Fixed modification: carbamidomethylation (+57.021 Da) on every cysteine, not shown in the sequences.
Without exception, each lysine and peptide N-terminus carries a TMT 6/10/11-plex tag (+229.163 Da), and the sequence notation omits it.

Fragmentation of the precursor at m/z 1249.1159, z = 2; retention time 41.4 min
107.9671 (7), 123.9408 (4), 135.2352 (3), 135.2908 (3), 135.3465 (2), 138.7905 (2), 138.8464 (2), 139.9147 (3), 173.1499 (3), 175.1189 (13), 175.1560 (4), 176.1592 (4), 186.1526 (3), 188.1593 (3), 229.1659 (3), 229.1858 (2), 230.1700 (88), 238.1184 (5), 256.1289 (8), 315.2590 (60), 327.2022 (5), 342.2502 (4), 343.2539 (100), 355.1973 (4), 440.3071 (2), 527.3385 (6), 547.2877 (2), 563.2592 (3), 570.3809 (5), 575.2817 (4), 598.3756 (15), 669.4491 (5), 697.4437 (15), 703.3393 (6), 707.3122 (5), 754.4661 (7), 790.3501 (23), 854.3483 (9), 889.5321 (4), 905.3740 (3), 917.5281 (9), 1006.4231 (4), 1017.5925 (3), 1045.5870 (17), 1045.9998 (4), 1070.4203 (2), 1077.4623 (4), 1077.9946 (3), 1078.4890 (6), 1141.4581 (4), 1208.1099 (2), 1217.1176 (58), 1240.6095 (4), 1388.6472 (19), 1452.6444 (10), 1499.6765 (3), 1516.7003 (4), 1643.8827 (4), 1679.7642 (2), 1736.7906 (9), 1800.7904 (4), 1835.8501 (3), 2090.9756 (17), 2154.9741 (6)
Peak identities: y1 = 175.1189; y4 = 563.2592; y6 = 707.3122; y7 = 854.3483; y9 = 1070.4203; y10 = 1141.4581; y13 = 1452.6444; y16 = 1800.7904; y20 = 2154.9741; y20^2 = 1077.9946; b1 = 343.2539; b2 = 440.3071; b3 = 527.3385; b4 = 598.3756; b5 = 697.4437; b6 = 754.4661; b7 = 917.5281; b8 = 1045.5870; b14 = 1643.8827; y7-CH4SO = 790.3501; y8-CH4SO = 905.3740; y9-CH4SO = 1006.4231; y10-CH4SO = 1077.4623; y13-CH4SO = 1388.6472; y14-CH4SO = 1516.7003; y15-CH4SO = 1679.7642; y16-CH4SO = 1736.7906; y17-CH4SO = 1835.8501; y20-CH4SO = 2090.9756; y20-CH4SO^2 = 1045.9998; a1 = 315.2590; a4 = 570.3809; a5 = 669.4491; a7 = 889.5321; a8 = 1017.5925; p-CH4SO^2 = 1217.1176; p-NH3^2 = 1240.6095; PSA-H2O internal = 238.1184; PSA internal = 256.1289; PSAV internal = 355.1973; PSAVGY internal = 575.2817; intact tag = 230.1700; y20^2 iso1 = 1078.4890
Top candidate: IPSAVGYQPTLATDM(ox)GSMQER [firm, 99%]
Molecular formula: C103[13C]4H174N27[15N]O36S2
Mass error: -0.8 ppm
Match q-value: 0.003
Neutral mass: 2496.217 Da

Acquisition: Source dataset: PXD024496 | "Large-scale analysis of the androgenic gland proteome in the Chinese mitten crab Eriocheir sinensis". Sample organism: Eriocheir sinensis. Proteome profiling of the androgenic gland of the Chinese mitten crab, part of a genome project that combined multiple omics to study sexual development. Androgenic gland samples from three crabs were analysed with no experimental groups. The sample: material: androgenic gland. The protein sample was treated with trypsin for digestion. MS/MS on Q Exactive HF, fragmentation by HCD.